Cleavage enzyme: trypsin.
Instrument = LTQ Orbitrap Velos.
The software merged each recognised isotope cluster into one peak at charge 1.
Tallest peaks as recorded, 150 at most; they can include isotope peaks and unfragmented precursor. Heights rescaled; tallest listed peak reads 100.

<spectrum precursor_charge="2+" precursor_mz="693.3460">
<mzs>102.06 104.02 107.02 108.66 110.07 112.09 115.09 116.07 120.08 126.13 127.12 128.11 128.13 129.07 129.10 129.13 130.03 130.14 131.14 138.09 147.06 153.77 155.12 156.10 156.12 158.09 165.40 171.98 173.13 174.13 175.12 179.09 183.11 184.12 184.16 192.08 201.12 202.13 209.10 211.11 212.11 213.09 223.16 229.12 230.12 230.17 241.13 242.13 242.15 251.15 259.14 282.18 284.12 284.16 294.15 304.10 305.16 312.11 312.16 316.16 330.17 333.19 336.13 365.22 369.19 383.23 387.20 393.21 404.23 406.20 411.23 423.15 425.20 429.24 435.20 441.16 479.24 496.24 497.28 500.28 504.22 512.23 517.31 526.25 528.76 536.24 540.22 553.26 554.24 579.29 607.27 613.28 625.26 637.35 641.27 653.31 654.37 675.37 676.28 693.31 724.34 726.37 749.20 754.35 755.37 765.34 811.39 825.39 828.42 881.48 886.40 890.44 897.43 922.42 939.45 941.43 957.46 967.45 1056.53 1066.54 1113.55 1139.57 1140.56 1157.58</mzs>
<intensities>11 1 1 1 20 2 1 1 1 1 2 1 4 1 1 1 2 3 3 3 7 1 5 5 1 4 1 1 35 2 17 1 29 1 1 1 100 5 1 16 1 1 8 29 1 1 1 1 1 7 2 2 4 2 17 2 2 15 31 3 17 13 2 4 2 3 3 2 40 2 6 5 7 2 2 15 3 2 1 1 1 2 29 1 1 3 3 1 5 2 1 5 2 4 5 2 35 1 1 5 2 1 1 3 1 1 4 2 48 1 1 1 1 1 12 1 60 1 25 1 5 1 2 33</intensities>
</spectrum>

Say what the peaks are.
175.12 y1+ +R, 333.19 y3+ +GT, 404.23 y4+ +A, 517.31 y5+ +I, 654.37 y6+ +H, 828.42 y7+ +C[+71.0371], 957.46 y8+ +E, 479.24 y8++, 1056.53 y9+ +V, 528.76 y9++, 1157.58 y10+ +T, 579.29 y10++, 229.12 b2+ +EV, 330.17 b3+ +T, 429.24 b4+ +V, 158.09 y1-NH3+, 259.14 y2-NH3+, 316.16 y3-NH3+, 387.20 y4-NH3+, 500.28 y5-NH3+, 637.35 y6-NH3+, 811.39 y7-NH3+, 406.20 y7-NH3++, 939.45 y8-H2O+, 1139.57 y10-H2O+, 211.11 b2-H2O+, 312.16 b3-H2O+, 411.23 b4-H2O+, 102.06 a1+, 201.12 a2+, 129.07 int(AG), 223.16 int(HI-CO), 242.15 int(IAG), 251.15 int(HI), 284.12 int(C[+71.0371]H-CO), 304.10 int(EC[+71.0371]), 312.11 int(C[+71.0371]H), 423.15 int(EC[+71.0371]H-H2O), 425.20 int(C[+71.0371]HI), 441.16 int(EC[+71.0371]H), 496.24 int(C[+71.0371]HIA), 504.22 int(TVEC[+71.0371]), 540.22 int(VEC[+71.0371]H), 554.24 int(EC[+71.0371]HI), 110.07 immonium H, 112.09 immonium R-NH3, 126.13 reporter ion, 127.12 reporter ion, 128.13 reporter ion, 129.13 reporter ion, 130.14 reporter ion, 131.14 reporter ion, 202.13 a2+ isotope, 212.11 b2-H2O+ isotope, 230.12 b2+ isotope

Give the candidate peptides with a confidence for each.
EVTVEC[+71.0371]HIAGTR - 0.99

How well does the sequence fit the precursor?
The calculated m/z comes out at 693.3457, for an error of +0.4 ppm.

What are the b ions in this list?
b2, b3 and b4.

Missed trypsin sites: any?
None present.